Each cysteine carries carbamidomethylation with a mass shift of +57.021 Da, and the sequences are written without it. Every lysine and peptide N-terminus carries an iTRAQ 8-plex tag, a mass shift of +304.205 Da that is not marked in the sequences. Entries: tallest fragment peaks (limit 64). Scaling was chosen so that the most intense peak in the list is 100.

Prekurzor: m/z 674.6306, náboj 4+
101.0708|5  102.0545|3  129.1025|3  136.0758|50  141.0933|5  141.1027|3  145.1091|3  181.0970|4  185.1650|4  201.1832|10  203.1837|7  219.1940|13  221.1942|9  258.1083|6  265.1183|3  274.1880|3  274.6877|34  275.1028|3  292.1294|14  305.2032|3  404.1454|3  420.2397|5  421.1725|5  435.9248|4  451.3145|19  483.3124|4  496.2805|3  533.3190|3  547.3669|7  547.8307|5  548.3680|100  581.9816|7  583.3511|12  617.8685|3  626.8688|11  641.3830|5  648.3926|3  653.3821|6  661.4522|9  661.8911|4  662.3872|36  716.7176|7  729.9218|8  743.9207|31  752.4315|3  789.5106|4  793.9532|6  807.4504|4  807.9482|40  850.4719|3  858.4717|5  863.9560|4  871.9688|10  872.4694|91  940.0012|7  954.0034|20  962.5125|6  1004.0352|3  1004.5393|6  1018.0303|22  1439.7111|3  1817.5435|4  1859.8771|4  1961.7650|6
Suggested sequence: DIKEASAYQEYQLPK - 0.99
Molecular formula: C101[13C]21H195N28[15N]3O36 | Theoretical neutral mass: 2694.4997 Da | Intensity explained: 74% | Cleavages seen: 14 of 14 | Precursor neutral mass: 2694.493 Da
Annotation: y2 548.37; b10^2 872.47; Imm-Y 136.08; b9^2 807.95; b7^2 662.39; y2^2 274.69; b8^2 743.92; b12^2 1018.03; b11^2 954.00; y1 451.31; int YQ 292.13; b5^2 583.35; b6^2 626.87; y3 661.45; b7-H2O^2 653.38; int QE 258.11; Imm-Q 101.07; int YQE 421.17; b1 420.24; b4^2 547.83; y4 789.51; b3^2 483.31; b10-NH3^2 863.96; b6-H2O^2 617.87; b2 533.32; Imm-E 102.05

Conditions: The origin of the sample is Phaeodactylum tricornutum. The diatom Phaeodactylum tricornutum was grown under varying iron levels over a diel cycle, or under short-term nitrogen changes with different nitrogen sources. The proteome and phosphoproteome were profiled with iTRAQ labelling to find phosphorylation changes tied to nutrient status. Experimental condition: material: cells; fraction: fraction 3. Instrument = LTQ Orbitrap Velos.